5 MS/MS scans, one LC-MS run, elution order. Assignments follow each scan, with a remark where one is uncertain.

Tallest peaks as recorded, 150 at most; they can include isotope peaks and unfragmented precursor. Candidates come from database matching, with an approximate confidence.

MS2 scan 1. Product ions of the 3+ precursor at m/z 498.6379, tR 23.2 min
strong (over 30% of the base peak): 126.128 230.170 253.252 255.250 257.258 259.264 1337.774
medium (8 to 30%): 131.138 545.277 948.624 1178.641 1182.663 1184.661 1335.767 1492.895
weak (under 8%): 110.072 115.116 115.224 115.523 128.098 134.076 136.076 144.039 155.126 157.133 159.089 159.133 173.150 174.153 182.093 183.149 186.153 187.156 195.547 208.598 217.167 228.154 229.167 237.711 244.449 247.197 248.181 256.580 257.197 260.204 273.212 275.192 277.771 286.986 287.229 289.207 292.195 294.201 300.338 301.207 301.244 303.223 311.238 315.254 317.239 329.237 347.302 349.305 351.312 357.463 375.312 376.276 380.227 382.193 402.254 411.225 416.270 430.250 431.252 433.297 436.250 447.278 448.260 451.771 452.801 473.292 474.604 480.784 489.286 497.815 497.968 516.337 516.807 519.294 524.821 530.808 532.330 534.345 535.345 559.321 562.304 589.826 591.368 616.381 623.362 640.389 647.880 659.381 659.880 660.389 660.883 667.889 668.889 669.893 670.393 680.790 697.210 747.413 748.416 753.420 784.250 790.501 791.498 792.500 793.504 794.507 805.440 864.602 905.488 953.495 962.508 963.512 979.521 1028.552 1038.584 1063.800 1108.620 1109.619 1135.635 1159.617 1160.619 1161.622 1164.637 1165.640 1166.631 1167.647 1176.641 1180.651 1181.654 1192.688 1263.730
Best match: (tmt)-AEDK(tmt)GTGK(tmt) selected as M+1
Posterior probability: 90%
Neutral mass: 1492.892 Da (M+1 peak)
Peak assignments: 376.276 y1; 433.297 y2; 534.345 y3; 591.368 y4; 948.624 y5; 532.330 y6++; 1192.688 y7; 301.207 b1; 430.250 b2; 545.277 b3; 451.771 b4++; 530.808 b6++; 559.321 b7++; 416.270 y2-NH3; 516.337 y3-H2O; 273.212 a1; 402.254 a2; 1492.895 precursor; 230.170 whole tag; 126.128 reporter ion; 131.138 reporter ion; 431.252 b2 13C; 535.345 y3 13C

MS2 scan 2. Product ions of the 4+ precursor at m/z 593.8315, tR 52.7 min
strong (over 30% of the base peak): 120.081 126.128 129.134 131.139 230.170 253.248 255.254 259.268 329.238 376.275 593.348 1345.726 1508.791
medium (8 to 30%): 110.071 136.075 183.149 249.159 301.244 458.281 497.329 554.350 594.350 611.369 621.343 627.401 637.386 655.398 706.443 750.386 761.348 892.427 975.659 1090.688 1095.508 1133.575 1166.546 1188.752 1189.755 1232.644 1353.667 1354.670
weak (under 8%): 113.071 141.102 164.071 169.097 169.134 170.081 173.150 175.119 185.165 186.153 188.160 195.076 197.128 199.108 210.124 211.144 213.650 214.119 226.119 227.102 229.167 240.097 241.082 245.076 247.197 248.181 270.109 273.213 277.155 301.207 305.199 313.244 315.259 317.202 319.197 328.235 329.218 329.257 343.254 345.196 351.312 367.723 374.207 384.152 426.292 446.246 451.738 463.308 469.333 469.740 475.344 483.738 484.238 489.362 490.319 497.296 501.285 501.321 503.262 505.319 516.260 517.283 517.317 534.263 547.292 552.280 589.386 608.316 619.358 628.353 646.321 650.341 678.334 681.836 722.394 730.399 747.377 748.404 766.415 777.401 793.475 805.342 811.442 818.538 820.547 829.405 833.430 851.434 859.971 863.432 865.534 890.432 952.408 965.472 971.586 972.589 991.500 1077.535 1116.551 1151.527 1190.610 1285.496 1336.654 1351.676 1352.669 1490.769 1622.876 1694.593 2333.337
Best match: (tmt)-IDYETNSMVN(deam)K(tmt)EIK(tmt)
Posterior probability: 80%
Neutral mass: 2371.297 Da
Peak assignments: 376.275 y1; 489.362 y2; 975.659 y4; 1090.688 y5; 1189.755 y6; 343.254 b1; 458.281 b2; 621.343 b3; 750.386 b4; 851.434 b5; 965.472 b6; 833.430 b5-H2O; 315.259 a1; 722.394 a4; 136.075 Imm-Y; 230.170 whole tag; 126.128 reporter ion; 129.134 reporter ion; 131.139 reporter ion

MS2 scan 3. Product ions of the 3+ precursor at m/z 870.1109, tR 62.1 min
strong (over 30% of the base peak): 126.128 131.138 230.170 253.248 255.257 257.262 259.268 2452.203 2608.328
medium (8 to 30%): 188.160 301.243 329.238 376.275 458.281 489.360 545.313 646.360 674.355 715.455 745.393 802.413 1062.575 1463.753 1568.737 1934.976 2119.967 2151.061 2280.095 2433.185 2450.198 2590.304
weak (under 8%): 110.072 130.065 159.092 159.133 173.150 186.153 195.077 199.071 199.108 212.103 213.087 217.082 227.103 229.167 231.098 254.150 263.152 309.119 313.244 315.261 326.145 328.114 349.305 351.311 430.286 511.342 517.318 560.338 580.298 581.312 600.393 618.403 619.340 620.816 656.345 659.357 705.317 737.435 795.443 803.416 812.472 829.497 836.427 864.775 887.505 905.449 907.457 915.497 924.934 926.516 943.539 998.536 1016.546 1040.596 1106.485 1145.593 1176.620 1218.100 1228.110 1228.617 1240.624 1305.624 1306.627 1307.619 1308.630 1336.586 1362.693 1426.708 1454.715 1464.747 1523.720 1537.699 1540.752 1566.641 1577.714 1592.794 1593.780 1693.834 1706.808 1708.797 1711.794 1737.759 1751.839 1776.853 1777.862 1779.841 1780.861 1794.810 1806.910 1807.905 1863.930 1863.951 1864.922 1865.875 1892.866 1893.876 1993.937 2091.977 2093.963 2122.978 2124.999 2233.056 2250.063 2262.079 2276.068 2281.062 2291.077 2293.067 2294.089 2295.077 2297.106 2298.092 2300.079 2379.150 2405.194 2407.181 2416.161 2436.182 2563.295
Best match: none found
Neutral mass: 2607.311 Da

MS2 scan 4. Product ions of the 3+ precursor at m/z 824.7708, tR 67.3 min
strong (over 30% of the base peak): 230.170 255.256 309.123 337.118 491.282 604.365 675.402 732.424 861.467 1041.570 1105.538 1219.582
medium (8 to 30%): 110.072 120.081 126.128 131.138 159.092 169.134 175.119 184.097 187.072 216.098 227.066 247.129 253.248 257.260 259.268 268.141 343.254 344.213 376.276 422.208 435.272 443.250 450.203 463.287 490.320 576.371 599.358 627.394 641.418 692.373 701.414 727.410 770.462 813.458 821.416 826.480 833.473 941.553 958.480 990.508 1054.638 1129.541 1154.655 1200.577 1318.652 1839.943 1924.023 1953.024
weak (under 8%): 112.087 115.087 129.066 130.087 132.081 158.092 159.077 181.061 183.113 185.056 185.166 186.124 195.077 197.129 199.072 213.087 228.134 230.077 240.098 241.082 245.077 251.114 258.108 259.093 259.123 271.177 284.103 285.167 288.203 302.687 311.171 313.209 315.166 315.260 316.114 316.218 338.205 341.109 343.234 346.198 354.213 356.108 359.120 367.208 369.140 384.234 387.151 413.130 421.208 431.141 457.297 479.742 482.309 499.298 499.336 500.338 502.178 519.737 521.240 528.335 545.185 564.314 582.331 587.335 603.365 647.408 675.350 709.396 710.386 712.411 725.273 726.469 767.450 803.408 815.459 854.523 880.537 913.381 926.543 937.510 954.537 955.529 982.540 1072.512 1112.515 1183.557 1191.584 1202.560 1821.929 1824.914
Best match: [+229.1629]-SC[+45.9877]PSLYRHPISQYVSTK[+229.1629] selected as M+2
Posterior probability: 50%
Neutral mass: 2471.291 Da (M+2 peak)
Peak assignments: 376.276 y1; 826.480 y5; 954.537 y6; 1041.570 y7; 1154.655 y8; 1219.582 b8; 937.510 y6-NH3; 1202.560 b8-NH3; 1191.584 a8; 110.072 Imm-H; 112.087 Imm-R-NH3; 230.170 whole tag; 126.128 reporter ion; 131.138 reporter ion

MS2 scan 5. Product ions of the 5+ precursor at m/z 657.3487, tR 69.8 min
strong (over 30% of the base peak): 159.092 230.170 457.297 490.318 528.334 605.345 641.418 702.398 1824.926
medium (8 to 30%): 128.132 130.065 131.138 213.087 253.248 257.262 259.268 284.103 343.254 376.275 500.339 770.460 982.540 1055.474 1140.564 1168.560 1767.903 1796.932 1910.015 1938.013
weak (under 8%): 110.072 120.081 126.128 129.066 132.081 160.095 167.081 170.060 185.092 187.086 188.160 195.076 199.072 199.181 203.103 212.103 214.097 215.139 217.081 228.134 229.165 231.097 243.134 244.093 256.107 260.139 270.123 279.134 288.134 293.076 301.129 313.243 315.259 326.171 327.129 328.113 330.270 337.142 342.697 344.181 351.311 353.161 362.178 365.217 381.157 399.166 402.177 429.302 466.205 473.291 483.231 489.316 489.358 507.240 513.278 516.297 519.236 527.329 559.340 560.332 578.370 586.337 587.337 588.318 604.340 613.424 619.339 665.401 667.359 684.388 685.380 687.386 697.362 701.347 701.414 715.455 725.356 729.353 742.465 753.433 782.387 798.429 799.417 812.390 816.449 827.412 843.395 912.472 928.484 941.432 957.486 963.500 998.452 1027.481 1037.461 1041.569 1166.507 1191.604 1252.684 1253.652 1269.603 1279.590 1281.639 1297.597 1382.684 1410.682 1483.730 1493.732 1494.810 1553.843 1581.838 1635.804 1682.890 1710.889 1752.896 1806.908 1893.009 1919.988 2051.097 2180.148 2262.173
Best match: (tmt)-LNALEPDNRIESEGGLIETWNPN(deam)NK(tmt)
Posterior probability: 99%
Taxon: Pisum sativum | Neutral mass: 3281.707 Da
Peak assignments: 376.275 y1; 490.318 y2; 605.345 y3; 702.398 y4; 343.254 b1; 457.297 b2; 528.334 b3; 641.418 b4; 770.460 b5; 982.540 b7; 1252.684 b9; 1494.810 b11; 1581.838 b12; 1710.889 b13; 1767.903 b14; 1824.926 b15; 1938.013 b16; 2051.097 b17; 2180.148 b18; 473.291 y2-NH3; 587.337 y3-H2O; 588.318 y3-NH3; 684.388 y4-H2O; 799.417 y5-NH3; 753.433 b5-NH3; 1806.908 b15-H2O; 1919.988 b16-H2O; 315.259 a1; 429.302 a2; 500.339 a3; 613.424 a4; 742.465 a5; 1553.843 a12; 1682.890 a13; 1796.932 a15; 1910.015 a16; 185.092 int. PD-CO; 199.072 int. ES-H2O; 203.103 int. ET-CO; 212.103 int. NP; 213.087 int. PD; 215.139 int. LE-CO; 217.081 int. ES; 228.134 int. GGL; 231.097 int. ET; 243.134 int. LE; 244.093 int. EGG; 260.139 int. TW-CO; 270.123 int. TW-H2O; 288.134 int. TW; 301.129 int. WN; 326.171 int. IET-H2O; 327.129 int. PDN; 344.181 int. IET; 402.177 int. TWN; 483.231 int. PDNR; 513.278 int. NRIE; 725.356 int. PDNRIE; 159.092 Imm-W; 230.170 whole tag; 126.128 reporter ion; 128.132 reporter ion; 131.138 reporter ion; 160.095 Imm-W 13C

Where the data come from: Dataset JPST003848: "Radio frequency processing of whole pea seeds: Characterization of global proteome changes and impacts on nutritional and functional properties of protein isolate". Sample: Lathyrus oleraceus subsp. oleraceus. Enzymatic digestion was performed using trypsin. Tandem mass spectra were obtained on Q Exactive.